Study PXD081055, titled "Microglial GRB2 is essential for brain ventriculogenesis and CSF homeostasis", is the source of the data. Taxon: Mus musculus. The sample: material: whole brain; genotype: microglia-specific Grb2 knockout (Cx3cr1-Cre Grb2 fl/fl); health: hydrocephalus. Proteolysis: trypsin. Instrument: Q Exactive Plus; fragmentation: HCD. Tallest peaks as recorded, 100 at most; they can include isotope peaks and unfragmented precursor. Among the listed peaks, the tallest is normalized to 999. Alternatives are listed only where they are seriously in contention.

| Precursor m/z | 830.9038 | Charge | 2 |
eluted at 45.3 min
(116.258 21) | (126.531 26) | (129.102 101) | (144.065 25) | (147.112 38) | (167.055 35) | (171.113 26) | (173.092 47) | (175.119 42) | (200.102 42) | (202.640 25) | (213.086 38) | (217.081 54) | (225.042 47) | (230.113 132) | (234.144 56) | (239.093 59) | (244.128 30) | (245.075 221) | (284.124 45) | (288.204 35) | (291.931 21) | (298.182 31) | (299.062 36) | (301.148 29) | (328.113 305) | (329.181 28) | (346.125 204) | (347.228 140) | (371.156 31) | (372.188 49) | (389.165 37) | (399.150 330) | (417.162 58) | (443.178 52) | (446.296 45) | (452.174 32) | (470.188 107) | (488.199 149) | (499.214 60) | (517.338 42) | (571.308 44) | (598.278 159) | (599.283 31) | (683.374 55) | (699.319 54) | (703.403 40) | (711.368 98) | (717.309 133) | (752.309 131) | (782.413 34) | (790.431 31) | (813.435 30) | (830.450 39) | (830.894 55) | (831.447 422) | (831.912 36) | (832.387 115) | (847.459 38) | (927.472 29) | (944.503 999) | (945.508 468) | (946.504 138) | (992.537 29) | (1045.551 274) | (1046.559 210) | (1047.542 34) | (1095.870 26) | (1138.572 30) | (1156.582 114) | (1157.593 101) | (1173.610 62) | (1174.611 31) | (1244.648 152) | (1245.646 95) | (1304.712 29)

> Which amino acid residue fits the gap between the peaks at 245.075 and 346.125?
The residue matching the gap of 101.050 is threonine (T), residue mass 101.048.

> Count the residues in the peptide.
Peptide length = 17 residues.

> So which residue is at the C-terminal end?
Lysine (K)

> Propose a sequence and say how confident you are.
- DETAAQTPGSGEAVLSK: 99%

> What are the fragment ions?
y1-H2O 129.102
y1 147.112
int AV 171.113
int TA 173.092
int AQ 200.102
a2 217.081
int QT 230.113
y2 234.144
int TAA 244.128
b2 245.075
int AQT 301.148
b3-H2O 328.113
b3 346.125
y3 347.228
int TAAQ 372.188
a4 389.165
b4-H2O 399.150
b4 417.162
y4 446.296
b5-H2O 470.188
b5 488.199
int PGSGEA 499.214
y5 517.338
y7 703.403
b7 717.309
y8 790.431
y9 847.459
y10-NH3 927.472
y10 944.503
y10+i 945.508
y10+2i 946.504
y11 1045.551
y11+i 1046.559
y12-NH3 1156.582
y12-NH3+i 1157.593
y12 1173.610
y12+i 1174.611
y13 1244.648
y13+i 1245.646

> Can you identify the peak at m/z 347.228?
The identity of the m/z 347.228 peak is y3: the last 3 residues (LSK), charge 1+.

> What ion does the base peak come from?
m/z 944.503 is assigned as y10, that is, the last 10 residues (PGSGEAVLSK), charge 1+.

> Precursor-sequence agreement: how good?
m/z calculated: 830.9049. Resulting error: -1.3 ppm.